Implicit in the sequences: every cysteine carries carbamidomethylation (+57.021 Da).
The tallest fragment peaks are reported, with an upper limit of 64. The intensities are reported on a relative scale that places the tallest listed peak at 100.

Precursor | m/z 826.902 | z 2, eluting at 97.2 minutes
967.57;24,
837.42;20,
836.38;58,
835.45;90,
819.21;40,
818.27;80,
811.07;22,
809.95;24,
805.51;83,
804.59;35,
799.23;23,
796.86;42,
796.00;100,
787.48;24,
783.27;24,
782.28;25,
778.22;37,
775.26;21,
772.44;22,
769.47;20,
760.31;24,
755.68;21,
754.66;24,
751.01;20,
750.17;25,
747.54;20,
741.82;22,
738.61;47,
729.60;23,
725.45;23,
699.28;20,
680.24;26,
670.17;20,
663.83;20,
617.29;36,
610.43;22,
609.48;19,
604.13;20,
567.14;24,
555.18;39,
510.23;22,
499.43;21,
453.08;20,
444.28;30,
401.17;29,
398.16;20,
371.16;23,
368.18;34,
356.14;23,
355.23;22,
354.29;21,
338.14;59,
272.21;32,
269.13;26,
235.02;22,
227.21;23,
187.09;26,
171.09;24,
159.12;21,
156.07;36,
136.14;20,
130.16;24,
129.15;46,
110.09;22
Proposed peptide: TGIENGDMPEQIVIH - very high
Chemical formula: C70H113N19O25S
Intensity explained: 22%
Bonds covered: 8 of 14
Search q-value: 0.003
Taxon: Mus musculus
Measured neutral mass: 1651.789 Da
Termini: one end was not made by the enzyme
Ions assigned: [(110.09, "imm(H)"), (156.07, "y1+"), (159.12, "b2+"), (269.13, "y2+"), (272.21, "b3+"), (368.18, "y3+"), (401.17, "b4+"), (555.18, "b6-NH3+"), (609.48, "y5+"), (670.17, "b7-NH3+"), (835.45, "y7+"), (836.38, "y7+ 13C")]

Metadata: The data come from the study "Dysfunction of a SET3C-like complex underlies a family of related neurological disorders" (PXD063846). Organism: Mus musculus. Experimental condition: material: cells; treatment: bait: wild-type EGFP-ANKRD11. Enzyme used for proteolysis: trypsin. Acquired with HCD fragmentation. Fragments were measured at unit resolution, so match them within 0.5 m/z.